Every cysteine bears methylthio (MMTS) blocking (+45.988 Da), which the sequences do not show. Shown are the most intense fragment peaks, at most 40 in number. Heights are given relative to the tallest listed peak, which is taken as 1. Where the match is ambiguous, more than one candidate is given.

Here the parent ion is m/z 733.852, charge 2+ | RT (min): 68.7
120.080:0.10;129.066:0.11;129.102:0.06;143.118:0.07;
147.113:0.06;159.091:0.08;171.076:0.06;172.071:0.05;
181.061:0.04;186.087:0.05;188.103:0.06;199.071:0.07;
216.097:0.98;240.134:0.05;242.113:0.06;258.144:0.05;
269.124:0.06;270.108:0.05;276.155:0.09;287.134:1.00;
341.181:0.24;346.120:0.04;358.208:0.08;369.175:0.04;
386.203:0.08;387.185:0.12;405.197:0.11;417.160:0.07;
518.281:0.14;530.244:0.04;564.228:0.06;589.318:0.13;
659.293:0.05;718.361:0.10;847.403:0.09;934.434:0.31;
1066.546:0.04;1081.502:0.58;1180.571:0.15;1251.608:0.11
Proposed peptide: TNAVFSEEALEEK
Estimated confidence: 0.99
Modifications: none
Calculated monoisotopic mass: 1465.6937 Da
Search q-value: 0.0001
Source protein: ABC transporter domain-containing protein (AXG93_2121s1060, A0A176WCN8)
Species: Marchantia polymorpha
Measured neutral mass: 1465.689 Da
Residues whose order the peaks leave open: T1-N2
What each peak is:
147.113 y1
276.155 y2
405.197 y3
518.281 y4
589.318 y5
718.361 y6
847.403 y7
934.434 y8
1081.502 y9
1180.571 y10
1251.608 y11
216.097 b2
287.134 b3
386.203 b4
129.102 y1-H2O
258.144 y2-H2O
387.185 y3-H2O
199.071 b2-NH3
269.124 b3-H2O
270.108 b3-NH3
369.175 b4-NH3
188.103 a2
358.208 a4
186.087 int(NA)
417.160 int(SEEA)
120.080 imm F

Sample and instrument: Sampled organism(s): Marchantia polymorpha. Protein digestion was performed with trypsin. The instrument was Orbitrap Exploris 480, and the fragmentation method was HCD.